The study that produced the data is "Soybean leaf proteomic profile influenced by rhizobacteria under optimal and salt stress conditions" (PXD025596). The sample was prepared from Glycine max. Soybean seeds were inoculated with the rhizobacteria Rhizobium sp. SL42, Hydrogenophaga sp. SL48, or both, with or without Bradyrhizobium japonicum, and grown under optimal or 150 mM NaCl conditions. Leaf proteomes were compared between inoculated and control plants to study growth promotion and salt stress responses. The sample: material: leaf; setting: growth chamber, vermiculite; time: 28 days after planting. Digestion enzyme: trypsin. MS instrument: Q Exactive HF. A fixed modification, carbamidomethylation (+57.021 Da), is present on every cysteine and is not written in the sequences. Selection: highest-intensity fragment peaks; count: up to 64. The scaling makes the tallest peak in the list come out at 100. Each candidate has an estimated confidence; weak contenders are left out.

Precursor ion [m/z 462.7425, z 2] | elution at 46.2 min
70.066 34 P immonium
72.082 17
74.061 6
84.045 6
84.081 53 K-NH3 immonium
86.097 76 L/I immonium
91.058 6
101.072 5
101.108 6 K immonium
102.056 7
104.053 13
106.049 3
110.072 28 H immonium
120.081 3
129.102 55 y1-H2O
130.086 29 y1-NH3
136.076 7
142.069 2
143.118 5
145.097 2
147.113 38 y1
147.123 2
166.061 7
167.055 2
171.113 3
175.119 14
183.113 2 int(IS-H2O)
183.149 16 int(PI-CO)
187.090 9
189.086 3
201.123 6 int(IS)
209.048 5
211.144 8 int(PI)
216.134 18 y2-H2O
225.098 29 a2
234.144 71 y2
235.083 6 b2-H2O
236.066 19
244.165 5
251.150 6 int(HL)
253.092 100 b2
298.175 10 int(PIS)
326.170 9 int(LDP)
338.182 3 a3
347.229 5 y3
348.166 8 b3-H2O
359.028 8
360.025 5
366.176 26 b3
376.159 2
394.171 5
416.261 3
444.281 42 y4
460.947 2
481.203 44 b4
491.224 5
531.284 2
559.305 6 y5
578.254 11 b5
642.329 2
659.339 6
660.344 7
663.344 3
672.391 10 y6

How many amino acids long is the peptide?
Its length is 8 residues.

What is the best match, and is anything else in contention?
DHLDPISK [firm]

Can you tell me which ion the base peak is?
Ion b2 is the peak at m/z 253.092: the first 2 residues (DH), charge 1+.

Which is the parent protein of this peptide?
red chlorophyll catabolite reductase (LOC100780934, C6TDC0), residues 255 to 262; the same sequence is also encoded elsewhere (other genes: 2).

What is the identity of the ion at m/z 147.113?
The peak at m/z 147.113 comes from y1, that is, the last residue (K), charge 1+.